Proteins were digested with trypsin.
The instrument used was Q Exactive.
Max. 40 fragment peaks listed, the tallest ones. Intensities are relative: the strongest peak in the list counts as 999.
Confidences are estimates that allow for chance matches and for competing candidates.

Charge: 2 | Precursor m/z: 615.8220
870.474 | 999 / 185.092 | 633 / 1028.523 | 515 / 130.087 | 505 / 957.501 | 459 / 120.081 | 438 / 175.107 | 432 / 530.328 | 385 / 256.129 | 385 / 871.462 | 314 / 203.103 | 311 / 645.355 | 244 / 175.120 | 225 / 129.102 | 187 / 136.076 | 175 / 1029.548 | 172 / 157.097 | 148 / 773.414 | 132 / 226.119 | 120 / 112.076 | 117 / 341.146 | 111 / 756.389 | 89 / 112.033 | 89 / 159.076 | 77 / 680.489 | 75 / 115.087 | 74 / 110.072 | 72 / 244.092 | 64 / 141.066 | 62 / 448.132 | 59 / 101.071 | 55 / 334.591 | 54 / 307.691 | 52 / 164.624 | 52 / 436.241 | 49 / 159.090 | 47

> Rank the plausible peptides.
- TTASPQDLLER: 99%

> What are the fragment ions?
y7: 870.47
b2-H2O: 185.09
y9: 1028.52
y8: 957.50
a2: 175.11
y4: 530.33
b3-H2O: 256.13
b2: 203.10
y5: 645.36
y1: 175.12
y6: 773.41
internal PQ: 226.12
internal PQD: 341.15
y6-NH3: 756.39
internal AS: 159.08
internal QD: 244.09
internal AS-H2O: 141.07
immonium Q: 101.07

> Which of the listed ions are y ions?
y1, y4, y5, y6, y7, y8 and y9.

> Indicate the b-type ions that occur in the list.
b2.

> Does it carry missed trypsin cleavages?
There are none.

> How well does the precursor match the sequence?
The expected m/z is 615.8199, making the error +3.5 ppm.